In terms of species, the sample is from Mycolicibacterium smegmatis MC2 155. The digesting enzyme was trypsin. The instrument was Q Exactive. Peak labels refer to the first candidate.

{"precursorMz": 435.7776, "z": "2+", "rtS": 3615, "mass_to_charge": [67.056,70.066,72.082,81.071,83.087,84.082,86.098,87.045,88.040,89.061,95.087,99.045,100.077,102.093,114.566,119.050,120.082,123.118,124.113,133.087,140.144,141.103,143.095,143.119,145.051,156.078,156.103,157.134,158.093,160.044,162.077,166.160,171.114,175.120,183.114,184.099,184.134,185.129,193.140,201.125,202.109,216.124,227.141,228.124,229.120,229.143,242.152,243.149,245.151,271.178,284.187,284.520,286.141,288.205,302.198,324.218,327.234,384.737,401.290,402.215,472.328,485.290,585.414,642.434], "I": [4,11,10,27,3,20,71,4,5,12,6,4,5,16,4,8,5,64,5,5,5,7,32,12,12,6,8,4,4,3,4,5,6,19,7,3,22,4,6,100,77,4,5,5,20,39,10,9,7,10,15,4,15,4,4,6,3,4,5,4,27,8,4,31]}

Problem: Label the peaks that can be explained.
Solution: 175.120 is y1+; 288.205 is y2+; 401.290 is y3+; 472.328 is y4+; 585.414 is y5+; 642.434 is y6+; 229.120 is b2+; 286.141 is b3+; 158.093 is y1-NH3+; 271.178 is y2-NH3+; 88.040 is a1+; 201.125 is a2+; 242.152 is GIA internal; 86.098 is imm L/I

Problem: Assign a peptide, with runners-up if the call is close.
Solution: DLGIAILR, near certain

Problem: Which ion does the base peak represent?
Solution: m/z 201.125 represents a2+, namely the first 2 residues (DL), charge 1+, minus CO.

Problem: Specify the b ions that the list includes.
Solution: b2 and b3.